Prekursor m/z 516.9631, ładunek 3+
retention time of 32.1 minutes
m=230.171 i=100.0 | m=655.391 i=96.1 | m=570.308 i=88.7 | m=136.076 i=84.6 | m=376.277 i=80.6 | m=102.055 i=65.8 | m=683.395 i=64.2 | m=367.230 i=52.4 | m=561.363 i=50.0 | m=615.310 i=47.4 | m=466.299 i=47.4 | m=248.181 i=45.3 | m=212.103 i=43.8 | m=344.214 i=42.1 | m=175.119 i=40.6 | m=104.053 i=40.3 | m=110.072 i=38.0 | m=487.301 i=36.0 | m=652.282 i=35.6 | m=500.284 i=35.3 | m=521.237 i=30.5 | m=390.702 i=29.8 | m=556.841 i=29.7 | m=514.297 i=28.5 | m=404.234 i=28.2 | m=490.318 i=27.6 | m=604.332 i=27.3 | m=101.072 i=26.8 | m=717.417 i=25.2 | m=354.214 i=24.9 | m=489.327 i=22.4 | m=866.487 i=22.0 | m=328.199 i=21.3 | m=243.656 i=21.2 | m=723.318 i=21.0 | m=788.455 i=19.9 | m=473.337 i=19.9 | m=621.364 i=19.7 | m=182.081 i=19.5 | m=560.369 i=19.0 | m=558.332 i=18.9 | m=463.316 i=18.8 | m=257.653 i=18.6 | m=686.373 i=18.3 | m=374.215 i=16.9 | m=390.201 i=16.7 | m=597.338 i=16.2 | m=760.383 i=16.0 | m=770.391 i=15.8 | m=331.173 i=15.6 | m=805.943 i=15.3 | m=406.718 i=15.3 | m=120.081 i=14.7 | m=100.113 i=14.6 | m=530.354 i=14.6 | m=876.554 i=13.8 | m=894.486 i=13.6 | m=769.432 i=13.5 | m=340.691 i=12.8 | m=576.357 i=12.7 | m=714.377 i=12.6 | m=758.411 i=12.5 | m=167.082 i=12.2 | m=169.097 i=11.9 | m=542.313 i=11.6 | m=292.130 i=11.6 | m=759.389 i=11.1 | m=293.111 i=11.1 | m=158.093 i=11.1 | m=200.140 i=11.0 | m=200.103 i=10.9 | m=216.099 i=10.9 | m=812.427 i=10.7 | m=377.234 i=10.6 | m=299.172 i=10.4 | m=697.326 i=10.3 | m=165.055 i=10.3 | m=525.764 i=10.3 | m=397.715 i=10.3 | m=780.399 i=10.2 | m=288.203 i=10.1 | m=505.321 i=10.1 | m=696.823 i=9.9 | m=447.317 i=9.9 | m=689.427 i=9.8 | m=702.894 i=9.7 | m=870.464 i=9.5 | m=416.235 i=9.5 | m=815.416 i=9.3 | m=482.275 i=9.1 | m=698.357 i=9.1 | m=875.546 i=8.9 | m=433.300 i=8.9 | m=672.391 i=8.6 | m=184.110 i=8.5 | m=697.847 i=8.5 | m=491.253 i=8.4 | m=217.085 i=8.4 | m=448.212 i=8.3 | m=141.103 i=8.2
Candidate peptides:
- (tmt)-NPELPNPAIAQR (0.99)
Theoretical neutral mass: 1547.8623 Da
Error: +3.3 ppm
Share of listed intensity explained: 30%
Cleavages seen: 9 of 11
Source protein: SWI/SNF related, matrix associated, actin dependent regulator of chromatin, subfamily a, member 1 (Smarca1, A0A8I5YCJ3)
Organism: Rattus norvegicus
Stretches of unproven order: P2-E3, A10-Q11
Peak identities: 230.171 tag ion, 655.391 y6, 570.308 b3, 102.055 imm(E), 683.395 b4, 344.214 b1, 175.119 y1, 487.301 y4, 101.072 imm(Q), 866.487 y8, 328.199 y6^2, 558.332 y5, 374.215 y3, 894.486 b6, 769.432 y7, 542.313 a3, 158.093 y1-NH3

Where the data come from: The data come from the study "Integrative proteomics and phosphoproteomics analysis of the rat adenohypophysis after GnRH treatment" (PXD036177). Sample: Rattus norvegicus. Experimental condition: material: adenohypophysis; multiplexed conditions: negative control and GnRH (gonadorelin) treated. The peptides come from proteins digested with trypsin. Instrument used: Q Exactive HF. Fragmentation used: HCD.